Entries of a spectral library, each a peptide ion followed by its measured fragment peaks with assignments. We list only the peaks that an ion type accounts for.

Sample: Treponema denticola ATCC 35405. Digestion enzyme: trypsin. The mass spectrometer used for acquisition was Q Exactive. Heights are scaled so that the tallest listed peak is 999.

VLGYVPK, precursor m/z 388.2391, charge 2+
> 129.102|409 y1-H2O
> 130.086|120 y1-NH3
> 136.076|290 imm(Y)
> 143.118|36 internal-LG-CO
> 147.113|259 y1
> 169.134|23 internal-VP-CO
> 171.113|68 internal-LG
> 185.165|420 a2
> 193.097|91 internal-GY-CO
> 197.129|42 internal-VP
> 213.160|66 b2
> 221.092|135 internal-GY
> 226.155|194 y2-H2O
> 227.139|20 y2-NH3
> 244.165|999 y2
> 320.161|28 internal-GYV
> 334.176|125 internal-LGY
> 338.705|11 y6++
> 343.235|55 y3
> 563.318|88 y5
> 676.405|37 y6
Posterior probability: 0.99

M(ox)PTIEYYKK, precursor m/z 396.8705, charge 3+
> 129.102|999 y1-H2O
> 130.086|266 y1-NH3
> 136.076|902 imm(Y)
> 147.113|314 y1
> 181.097|91 b2-CH4SO
> 219.639|14 y3++
> 245.095|53 b2
> 257.199|48 y2-H2O
> 258.181|36 y2-NH3
> 275.208|151 y2
> 282.144|64 b3-CH4SO
> 301.170|16 y4++
> 326.168|28 internal-TIE-H2O
> 328.133|37 b3-H2O
> 344.182|28 internal-TIE
> 356.685|51 y5-H2O++
> 395.230|133 b4-CH4SO
> 438.272|100 y3
> 524.273|121 b5-CH4SO
> 601.334|40 y4
> 712.361|15 y5-H2O
> 730.376|28 y5
Posterior probability: 0.99

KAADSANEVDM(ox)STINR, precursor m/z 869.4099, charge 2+
> 172.144|46 a2
> 175.119|455 y1
> 182.128|165 b2-H2O
> 183.113|64 b2-NH3
> 200.139|143 b2
> 243.181|43 a3
> 253.165|182 b3-H2O
> 254.150|74 b3-NH3
> 256.092|74 internal-ADS-H2O
> 258.108|58 internal-AAD
> 271.177|328 b3
> 272.137|206 y2-NH3
> 274.103|61 internal-ADS
> 289.161|249 y2
> 368.192|131 b4-H2O
> 369.176|49 b4-NH3
> 386.203|556 b4
> 402.165|34 internal-SANE
> 402.245|66 y3
> 455.224|46 b5-H2O
> 473.234|71 b5
> 486.268|42 y4-NH3
> 503.292|265 y4
> 516.279|131 a6
> 544.273|237 b6
> 573.298|40 y5-NH3
> 590.330|309 y5
> 641.290|55 b7-NH3
> 658.313|122 b7
> 673.363|999 y6-CH4SO
> 737.358|324 y6
> 787.359|131 b8
> 788.389|652 y7-CH4SO
> 837.407|825 prec-CH4SO++
> 852.383|336 y7
> 858.431|57 a9
> 860.895|69 prec-NH3++
> 886.425|57 b9
> 887.461|638 y8-CH4SO
> 951.461|249 y8
> 973.464|47 a10
> 1001.451|147 b10
> 1016.503|493 y9-CH4SO
> 1080.504|179 y9
> 1130.542|754 y10-CH4SO
> 1177.516|55 y10-NH3
> 1194.546|274 y10
> 1201.579|453 y11-CH4SO
> 1265.566|163 y11
> 1288.612|720 y12-CH4SO
> 1352.604|128 y12
> 1403.634|443 y13-CH4SO
> 1467.640|64 y13
> 1474.671|538 y14-CH4SO
> 1545.720|436 y15-CH4SO
> 1609.729|162 y15
Posterior probability: 0.99

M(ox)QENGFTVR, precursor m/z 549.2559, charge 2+
> 120.081|260 imm(F)
> 157.108|48 y1-H2O
> 158.092|238 y1-NH3
> 175.119|999 y1
> 212.103|230 b2-CH4SO
> 257.161|109 y2-NH3
> 259.074|175 b2-NH3
> 274.187|183 y2
> 276.102|186 b2
> 341.147|96 b3-CH4SO
> 358.209|98 y3-NH3
> 375.236|411 y3
> 405.144|67 b3
> 522.304|164 y4
> 579.326|452 y5
> 676.339|168 y6-NH3
> 693.368|722 y6
> 804.403|131 y7-H2O
> 805.388|105 y7-NH3
> 822.410|645 y7
> 933.440|302 y8-NH3
> 950.472|147 y8
Posterior probability: 0.99

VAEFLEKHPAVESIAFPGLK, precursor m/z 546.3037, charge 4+
> 120.081|895 imm(F)
> 127.086|33 internal-PG-CO
> 129.102|309 y1-H2O
> 130.086|85 y1-NH3
> 141.102|48 internal-PA-CO
> 143.118|302 a2
> 147.113|172 y1
> 155.082|377 internal-PG
> 169.097|105 internal-PA
> 171.113|368 b2
> 173.092|50 internal-AE-CO
> 173.128|71 internal-SI-CO
> 191.118|116 internal-AF-CO
> 201.087|107 internal-AE
> 201.124|40 internal-SI
> 207.639|124 y4++
> 215.139|30 internal-LE-CO
> 217.133|40 internal-FP-CO
> 219.113|43 internal-AF
> 229.118|21 internal-VE
> 233.165|59 internal-FL-CO
> 235.119|31 internal-HP
> 242.186|30 y2-H2O
> 243.133|23 internal-LE
> 245.129|29 internal-FP
> 249.122|55 internal-EF-CO
> 260.196|127 y2
> 261.160|30 internal-FL
> 268.165|278 internal-PAV
> 277.118|47 internal-EF
> 300.155|184 b3
> 302.150|48 internal-FPG
> 317.218|202 y3
> 348.155|75 internal-AEF
> 372.191|25 internal-EFL-H2O
> 390.203|27 internal-EFL
> 396.261|60 y4-H2O
> 397.208|54 internal-PAVE
> 414.271|999 y4
> 415.231|18 internal-FPGL
> 419.229|32 a4
> 434.250|23 internal-KHPA
> 447.226|57 b4
> 461.240|30 internal-AEFL
> 477.755|35 b8++
> 484.242|34 internal-PAVES
> 526.281|47 b9++
> 560.306|26 b5
> 561.340|194 y5
> 561.800|128 b10++
> 611.332|46 b11++
> 632.376|290 y6
> 675.856|62 b12++
> 689.354|29 b6
> 710.367|71 b13-H2O++
> 719.370|86 b13++
> 936.493|198 b8-H2O
> 954.499|22 b8
> 1051.556|32 b9
> 1122.594|28 b10
Posterior probability: 0.99